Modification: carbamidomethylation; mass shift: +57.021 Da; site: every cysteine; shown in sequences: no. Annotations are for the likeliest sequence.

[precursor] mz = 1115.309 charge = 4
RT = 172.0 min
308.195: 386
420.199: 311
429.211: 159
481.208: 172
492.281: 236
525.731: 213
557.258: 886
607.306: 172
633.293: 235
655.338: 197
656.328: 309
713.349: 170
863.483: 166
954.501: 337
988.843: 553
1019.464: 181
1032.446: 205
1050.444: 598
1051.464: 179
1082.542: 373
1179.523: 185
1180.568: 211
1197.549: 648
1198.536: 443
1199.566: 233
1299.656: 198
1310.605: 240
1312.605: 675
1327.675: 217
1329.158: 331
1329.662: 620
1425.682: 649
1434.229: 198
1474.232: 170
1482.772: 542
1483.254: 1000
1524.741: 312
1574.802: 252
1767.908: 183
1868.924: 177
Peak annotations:
420.199 y3+
557.258 y4+
656.328 y5+
954.501 y8+
1082.542 y9+
1312.605 y11+
1425.682 y12+
713.349 y12++
1524.741 y13+
1329.158 y23++
1434.229 y25++
1482.772 y26++
988.843 y26+++
1574.802 y28++
429.211 b3+
1050.444 b9+
1310.605 b11+
1180.568 y10-NH3+
1474.232 y26-NH3++
1032.446 b9-H2O+
1179.523 b10-H2O+
308.195 int. PPL
492.281 int. PSPPL
607.306 int. PPLPSD
1329.662 y23++ 13C
Candidate sequences:
- LWESM[Oxidation]STQAFLPSPPLPSDILTYTELVLDDQGQLVHMNR, 0.90
Mods: oxidation on M5 | Explained intensity: 67% | Bond coverage: 14 of 38 | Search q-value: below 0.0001 | Taxon: Mus musculus | Observed mass: 4457.207 Da | Order not fixed by the main ion series: L1-E3, S4-A9, F10-L11, P12-S13, P15-L16, P17-L26, G32-L34, M37-R39

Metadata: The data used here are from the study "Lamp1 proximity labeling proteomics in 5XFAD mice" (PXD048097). Biological source: Mus musculus. Proteins were cut into peptides with trypsin. Acquired on Q Exactive with HCD.